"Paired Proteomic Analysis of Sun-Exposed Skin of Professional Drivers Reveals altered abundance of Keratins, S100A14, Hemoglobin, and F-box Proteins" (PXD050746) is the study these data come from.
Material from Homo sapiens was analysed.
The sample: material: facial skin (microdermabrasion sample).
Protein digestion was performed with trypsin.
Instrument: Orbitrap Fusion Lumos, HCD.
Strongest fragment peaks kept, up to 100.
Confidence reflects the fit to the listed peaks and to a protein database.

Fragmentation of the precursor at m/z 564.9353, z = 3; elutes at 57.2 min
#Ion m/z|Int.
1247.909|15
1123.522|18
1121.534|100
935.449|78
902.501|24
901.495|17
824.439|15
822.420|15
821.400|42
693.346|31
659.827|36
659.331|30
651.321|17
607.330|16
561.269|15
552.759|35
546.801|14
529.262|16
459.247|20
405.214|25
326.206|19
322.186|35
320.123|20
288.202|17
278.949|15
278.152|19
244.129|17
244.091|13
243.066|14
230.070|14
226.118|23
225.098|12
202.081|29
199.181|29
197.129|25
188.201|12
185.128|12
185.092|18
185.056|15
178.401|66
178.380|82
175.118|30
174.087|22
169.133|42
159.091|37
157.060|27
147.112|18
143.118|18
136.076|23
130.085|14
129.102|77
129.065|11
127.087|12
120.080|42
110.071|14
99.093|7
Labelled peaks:
- y1+ +R, 175.118
- y2+ +F, 322.186
- y3+ +H, 459.247
- y5+ +SF, 693.346
- y6+ +Q, 821.400
- y7+ +N, 935.449
- y8+ +W, 1121.534
- y8++, 561.269
- y10++ +PV, 659.331
- b2+ +NS, 202.081
- y8-NH3++, 552.759
- b2-NH3+, 185.056
- a2+, 174.087
- H immonium, 110.071
- F immonium, 120.080
- W immonium, 159.091
- y10++ iso1, 659.827
Likeliest peptide: NSSSPVWNQSFHFR
Certainty: 99%
Modifications: none | Monoisotopic mass: 1691.7805 Da | Mass error: +2.1 ppm | Cleavages seen: 9 of 13 | Protein's organism: Homo sapiens